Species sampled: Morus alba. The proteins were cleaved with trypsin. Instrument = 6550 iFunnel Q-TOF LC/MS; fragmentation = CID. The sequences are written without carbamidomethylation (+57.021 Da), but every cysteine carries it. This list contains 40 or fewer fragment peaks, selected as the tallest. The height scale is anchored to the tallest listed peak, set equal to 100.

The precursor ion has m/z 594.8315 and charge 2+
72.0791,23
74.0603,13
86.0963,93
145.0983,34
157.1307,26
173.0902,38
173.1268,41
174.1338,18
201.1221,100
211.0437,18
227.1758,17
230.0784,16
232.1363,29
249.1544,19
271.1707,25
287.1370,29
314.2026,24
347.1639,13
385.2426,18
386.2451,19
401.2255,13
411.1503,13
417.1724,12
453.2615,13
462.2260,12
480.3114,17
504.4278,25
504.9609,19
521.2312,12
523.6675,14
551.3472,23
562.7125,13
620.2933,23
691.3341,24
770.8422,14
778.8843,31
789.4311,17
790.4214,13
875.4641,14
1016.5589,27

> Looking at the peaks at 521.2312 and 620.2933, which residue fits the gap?
The spacing comes out at 99.0621. That corresponds to valine (V), residue mass 99.0684.

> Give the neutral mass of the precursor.
In daltons, 1187.648, from (m/z − 1.00728) × 2.

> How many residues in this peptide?
Length: 12 residues.

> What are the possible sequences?
TVLALAVSSDGR, probability 0.99

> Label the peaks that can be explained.
Imm-V: 72.0791
a1+: 74.0603
Imm-L/I: 86.0963
a2+: 173.1268
b2+: 201.1221
y2+: 232.1363
b3+: 314.2026
y3+: 347.1639
b4+: 385.2426
y4-NH3+: 417.1724
b5-H2O+: 480.3114
y5+: 521.2312
b6-H2O+: 551.3472
y6+: 620.2933
y7+: 691.3341
y9+: 875.4641

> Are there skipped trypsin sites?
The peptide contains none.

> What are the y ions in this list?
y2, y3, y5, y6, y7 and y9.

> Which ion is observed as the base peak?
The peak at m/z 201.1221 is b2+: the first 2 residues (TV), charge 1+.

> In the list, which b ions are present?
b2, b3 and b4.